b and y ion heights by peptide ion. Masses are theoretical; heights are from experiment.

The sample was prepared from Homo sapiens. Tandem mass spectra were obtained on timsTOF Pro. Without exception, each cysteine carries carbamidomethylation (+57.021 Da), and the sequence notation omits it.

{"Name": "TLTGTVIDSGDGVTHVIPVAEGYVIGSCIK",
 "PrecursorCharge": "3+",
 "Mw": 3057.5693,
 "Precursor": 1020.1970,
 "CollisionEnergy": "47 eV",
 "mzs": [1187.091, 564.281, 1392.719, 1243.633, 696.863, 1086.062, 801.435, 1372.202, 1129.578, 474.256, 573.324, 777.394, 677.365, 996.518, 753.405, 215.139, 939.497, 1343.691, 260.197, 598.803, 802.939, 776.433, 373.208, 648.337, 882.462, 921.993, 316.187, 470.252, 1125.561, 1422.726, 420.228, 1295.666, 727.860, 833.936, 1000.038, 1505.803, 563.284, 945.489, 507.260, 871.469, 339.186, 888.467, 1057.551, 1191.613, 1293.168, 1142.079, 1196.598, 686.408, 1666.865, 1216.606, 1604.872, 1117.537, 1032.036, 1060.516, 1456.739, 1248.155],
 "intensities": [1.000, 0.915, 0.741, 0.738, 0.594, 0.571, 0.563, 0.559, 0.526, 0.500, 0.495, 0.446, 0.429, 0.410, 0.408, 0.342, 0.307, 0.304, 0.281, 0.250, 0.248, 0.243, 0.236, 0.236, 0.236, 0.236, 0.224, 0.222, 0.219, 0.215, 0.208, 0.208, 0.203, 0.203, 0.198, 0.189, 0.184, 0.177, 0.175, 0.167, 0.165, 0.165, 0.163, 0.163, 0.151, 0.149, 0.149, 0.137, 0.116, 0.111, 0.106, 0.104, 0.099, 0.059, 0.059, 0.031],
 "ion": ["y23(2+)", "y5", "y13", "y24(2+)", "y13(2+)", "y21(2+)", "b8", "y27(2+)", "y22(2+)", "b5", "b6", "b16(2+)", "y6", "y9", "y14(2+)", "b2", "y8", "y26(2+)", "y2", "y11(2+)", "y15(2+)", "y7", "b4", "y12(2+)", "b18(2+)", "y17(2+)", "b3", "y8(2+)", "y10", "y28(2+)", "y3", "y12", "b15(2+)", "b17(2+)", "y19(2+)", "y14", "y10(2+)", "b10", "y4", "y16(2+)", "y6(2+)", "b9", "y20(2+)", "b24(2+)", "y25(2+)", "b23(2+)", "y11", "b7", "b17", "b13", "y15", "b12", "b21(2+)", "b11", "b29(2+)", "b25(2+)"]}

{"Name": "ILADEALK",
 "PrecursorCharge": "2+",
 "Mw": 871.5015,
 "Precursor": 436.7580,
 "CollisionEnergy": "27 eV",
 "mzs": [759.425, 646.341, 460.277, 613.319, 542.282, 575.304],
 "intensities": [1.000, 0.818, 0.716, 0.602, 0.273, 0.273],
 "ion": ["y7", "y6", "y4", "b6", "b5", "y5"]}

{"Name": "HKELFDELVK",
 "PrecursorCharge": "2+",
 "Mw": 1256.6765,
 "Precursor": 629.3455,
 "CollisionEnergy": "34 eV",
 "mzs": [395.204, 246.181, 359.265, 1111.578, 992.530, 655.356, 770.383, 899.426, 488.308, 266.161, 863.487, 603.335, 750.403, 1012.510],
 "intensities": [1.000, 0.967, 0.918, 0.821, 0.724, 0.715, 0.708, 0.708, 0.699, 0.691, 0.553, 0.447, 0.447, 0.154],
 "ion": ["b3", "y2", "y3", "b9", "y8", "b5", "b6", "b7", "y4", "b2", "y7", "y5", "y6", "b8"]}

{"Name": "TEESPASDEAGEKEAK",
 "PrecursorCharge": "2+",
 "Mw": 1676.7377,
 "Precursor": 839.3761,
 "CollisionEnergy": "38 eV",
 "mzs": [218.150, 447.172, 1063.490, 732.389, 1231.580, 1318.612, 1134.527, 861.431, 1460.602],
 "intensities": [1.000, 1.000, 0.855, 0.845, 0.814, 0.680, 0.587, 0.536, 0.247],
 "ion": ["y2", "b4", "y10", "y7", "y12", "y13", "y11", "y8", "b14"]}

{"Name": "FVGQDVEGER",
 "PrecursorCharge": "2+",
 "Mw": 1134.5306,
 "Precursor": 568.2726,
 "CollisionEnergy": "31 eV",
 "mzs": [889.401, 704.321, 589.294, 646.320, 832.380, 490.226, 361.183, 432.224, 988.469, 832.384],
 "intensities": [1.000, 0.321, 0.261, 0.187, 0.142, 0.141, 0.130, 0.112, 0.105, 0.090],
 "ion": ["y8", "y6", "y5", "b6", "y7", "y4", "y3", "b4", "y9", "b8"]}

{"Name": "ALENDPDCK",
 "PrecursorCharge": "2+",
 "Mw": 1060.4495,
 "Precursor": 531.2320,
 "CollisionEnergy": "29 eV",
 "mzs": [519.223, 877.336, 634.250, 755.321, 314.171, 748.293, 422.170, 990.420, 307.143],
 "intensities": [1.000, 0.897, 0.819, 0.619, 0.595, 0.405, 0.367, 0.293, 0.130],
 "ion": ["y4", "y7", "y5", "b7", "b3", "y6", "y3", "y8", "y2"]}